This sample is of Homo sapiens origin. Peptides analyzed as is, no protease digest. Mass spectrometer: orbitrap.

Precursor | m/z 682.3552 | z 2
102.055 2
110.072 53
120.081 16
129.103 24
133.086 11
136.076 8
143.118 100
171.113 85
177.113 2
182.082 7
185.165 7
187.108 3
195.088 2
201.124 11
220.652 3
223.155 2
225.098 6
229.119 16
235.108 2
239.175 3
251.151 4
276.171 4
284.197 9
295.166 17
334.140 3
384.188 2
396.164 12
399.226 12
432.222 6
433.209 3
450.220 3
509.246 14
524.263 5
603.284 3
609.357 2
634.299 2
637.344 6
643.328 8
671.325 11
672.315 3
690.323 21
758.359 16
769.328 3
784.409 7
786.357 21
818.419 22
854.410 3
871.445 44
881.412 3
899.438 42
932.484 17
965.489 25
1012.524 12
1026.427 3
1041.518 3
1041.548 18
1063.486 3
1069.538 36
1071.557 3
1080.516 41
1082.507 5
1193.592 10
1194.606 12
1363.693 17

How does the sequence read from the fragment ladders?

A precursor at m/z 682.3552 with charge 2+ means a neutral mass of 1362.696 Da.

Reading the y ions from the C-terminus, with water plus a proton (19.018) as the start:
y1 182.082: +163.064 = Y
y2 295.166: +113.084 = L/I
y3 432.222: +137.056 = H
y5 603.284: +171.062 = possibly G + N
y6 690.323: +87.039 = S
y7 818.419: +128.096 = K
y8 965.489: +147.070 = F
y9 1080.516: +115.027 = D
y10 1193.592: +113.076 = L/I
What is left from the last y ion to MH+: 170.11 = possibly A + V, or G + L/I

We read the b series from the N-terminus, starting from a proton (1.007):
b2 171.113: +170.106 = possibly A + V, or G + L/I
b3 284.197: +113.084 = L/I
b4 399.226: +115.029 = D
b? 932.484: +533.258 = a gap (residues unknown)
b? 1069.538: +137.054 = H
How far from the last b ion to MH+ minus water? 276.15 = possibly L/I + Y

Result: [170.106 Da]LDFKS[171.062 Da]HLY, incomplete where a mass is shown. Mass does not tell L from I, so L stands for either.

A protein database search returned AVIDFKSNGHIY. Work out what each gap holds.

AV weighs 170.106, for the gap of 170.106.
NG weighs 171.064, for the gap of 171.062.
Total: 1362.693 Da calculated, 1362.696 Da from the precursor.

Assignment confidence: 0.99
Matched peaks: [(182.082, "y1 +Y"), (295.166, "y2 +I"), (432.222, "y3 +H"), (603.284, "y5 +NG"), (690.323, "y6 +S"), (818.419, "y7 +K"), (965.489, "y8 +F"), (1080.516, "y9 +D"), (1193.592, "y10 +I"), (171.113, "b2 +AV"), (284.197, "b3 +I"), (399.226, "b4 +D"), (932.484, "b9"), (1069.538, "b10 +H"), (672.315, "y6-H2O"), (1063.486, "y9-NH3"), (143.118, "a2"), (1041.548, "a10"), (195.088, "internal GH"), (201.124, "internal ID-CO"), (223.155, "internal HI-CO"), (229.119, "internal ID"), (251.151, "internal HI"), (276.171, "internal FK"), (396.164, "internal SNGH"), (110.072, "imm(H)"), (120.081, "imm(F)"), (136.076, "imm(Y)")]